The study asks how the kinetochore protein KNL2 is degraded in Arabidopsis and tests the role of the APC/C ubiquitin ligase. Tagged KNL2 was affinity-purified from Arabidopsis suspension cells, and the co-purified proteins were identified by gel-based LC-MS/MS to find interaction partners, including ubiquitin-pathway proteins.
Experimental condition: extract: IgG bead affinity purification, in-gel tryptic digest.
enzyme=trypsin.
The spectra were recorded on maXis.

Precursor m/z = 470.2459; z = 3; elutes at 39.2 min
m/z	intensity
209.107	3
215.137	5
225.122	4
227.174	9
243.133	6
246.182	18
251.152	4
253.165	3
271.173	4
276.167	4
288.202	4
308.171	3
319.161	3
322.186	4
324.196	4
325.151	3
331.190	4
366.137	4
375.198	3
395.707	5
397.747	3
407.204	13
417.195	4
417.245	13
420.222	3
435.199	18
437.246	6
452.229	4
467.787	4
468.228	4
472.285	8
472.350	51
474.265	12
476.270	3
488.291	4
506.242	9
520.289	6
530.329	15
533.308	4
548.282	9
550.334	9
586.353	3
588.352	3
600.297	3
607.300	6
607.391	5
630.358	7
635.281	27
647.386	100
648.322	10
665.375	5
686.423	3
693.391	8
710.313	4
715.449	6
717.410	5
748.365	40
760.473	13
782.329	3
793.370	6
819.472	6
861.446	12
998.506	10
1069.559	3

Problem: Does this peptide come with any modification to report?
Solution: No, there is none to report.

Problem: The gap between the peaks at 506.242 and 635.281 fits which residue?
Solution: The gap equals 129.039 and corresponds to glutamate (E), which has a residue mass of 129.043.

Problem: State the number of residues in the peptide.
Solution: A total of 12 residues.

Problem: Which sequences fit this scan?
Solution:
* IPEAHILEMAER | near certain, 99%

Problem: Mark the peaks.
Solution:
- 322.186: b6-H2O 2+
- 331.190: b6 2+
- 375.198: y3
- 435.199: internal PEAH
- 506.242: y4
- 520.289: a5
- 548.282: b5
- 635.281: y5
- 648.322: y11 2+
- 748.365: y6
- 861.446: y7
- 998.506: y8

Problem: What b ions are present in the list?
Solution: b5 and b6.

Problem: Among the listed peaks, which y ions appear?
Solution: y3, y4, y5, y6, y7, y8 and y11.

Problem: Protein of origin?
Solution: Ribonuclease TUDOR 2 (TSN2, Q9FLT0), residues 688 to 699; number of other genes with the same peptide: 1.

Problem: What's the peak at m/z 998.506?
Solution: What appears at m/z 998.506 is y8, namely the last 8 residues (HILEMAER), charge 1+.